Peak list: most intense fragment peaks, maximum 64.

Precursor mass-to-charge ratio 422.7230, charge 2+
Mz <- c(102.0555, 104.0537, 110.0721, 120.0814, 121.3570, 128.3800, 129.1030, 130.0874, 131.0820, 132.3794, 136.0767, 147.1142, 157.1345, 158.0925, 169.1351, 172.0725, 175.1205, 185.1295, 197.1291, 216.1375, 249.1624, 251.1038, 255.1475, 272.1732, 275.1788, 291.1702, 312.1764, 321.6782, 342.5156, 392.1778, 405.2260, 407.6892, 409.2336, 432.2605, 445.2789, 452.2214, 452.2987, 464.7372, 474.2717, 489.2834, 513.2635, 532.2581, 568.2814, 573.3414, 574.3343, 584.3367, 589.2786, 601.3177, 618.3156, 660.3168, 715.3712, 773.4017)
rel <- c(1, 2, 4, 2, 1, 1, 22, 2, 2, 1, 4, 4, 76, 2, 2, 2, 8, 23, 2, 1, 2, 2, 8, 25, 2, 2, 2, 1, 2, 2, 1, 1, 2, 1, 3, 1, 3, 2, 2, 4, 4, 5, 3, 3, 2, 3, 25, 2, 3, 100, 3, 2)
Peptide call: AIAGMEPR
Match probability: 99%
Molecular formula: C35H61N11O11S
Theoretical neutral mass: 843.4273 Da
Precursor error: +4.9 ppm
Share of listed intensity explained: 72%
Bond coverage: 6 of 7
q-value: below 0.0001
Taxon: Acididesulfobacillus acetoxydans
Measured neutral mass: 843.431 Da
Stretches of unproven order: M5-E6
Assignments: 102.0555 [immonium E], 104.0537 [immonium M], 157.1345 [a2], 158.0925 [y1-NH3], 175.1205 [y1], 185.1295 [b2], 255.1475 [y2-NH3], 272.1732 [y2], 532.2581 [y4], 589.2786 [y5], 660.3168 [y6], 773.4017 [y7]

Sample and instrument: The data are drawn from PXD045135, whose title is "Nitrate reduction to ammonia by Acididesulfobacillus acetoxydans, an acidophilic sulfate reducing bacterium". The sample analysed here came from Acididesulfobacillus acetoxydans. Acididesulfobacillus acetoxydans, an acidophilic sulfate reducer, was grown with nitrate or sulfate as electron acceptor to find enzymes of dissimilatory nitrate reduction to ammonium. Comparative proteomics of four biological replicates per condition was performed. Experimental condition: strain: DSM 29876; material: cells; medium: anoxic basal medium with glycerol and yeast extract; time: mid-exponential phase; treatment: nitrate as electron acceptor (20 mM nitrate). Proteins were subjected to digestion with trypsin. The instrument in this experiment was Orbitrap Exploris 480; ions were fragmented by HCD.